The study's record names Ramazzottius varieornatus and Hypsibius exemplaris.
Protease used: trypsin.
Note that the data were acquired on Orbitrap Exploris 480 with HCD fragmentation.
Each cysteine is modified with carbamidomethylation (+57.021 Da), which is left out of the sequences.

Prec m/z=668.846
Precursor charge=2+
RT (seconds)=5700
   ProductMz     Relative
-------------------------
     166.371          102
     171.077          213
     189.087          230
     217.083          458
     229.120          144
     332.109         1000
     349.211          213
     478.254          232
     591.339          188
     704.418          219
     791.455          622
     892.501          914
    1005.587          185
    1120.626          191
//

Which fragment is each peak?
349.211  y3
478.254  y4
591.339  y5
704.418  y6
791.455  y7
892.501  y8
1005.587  y9
1120.626  y10
217.083  b2
332.109  b3
189.087  a2
229.120  int(DL)

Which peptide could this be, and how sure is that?
1. TDDLTSLLETTK (99%)

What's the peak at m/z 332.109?
At m/z 332.109: b3, corresponding to the first 3 residues (TDD), charge 1+.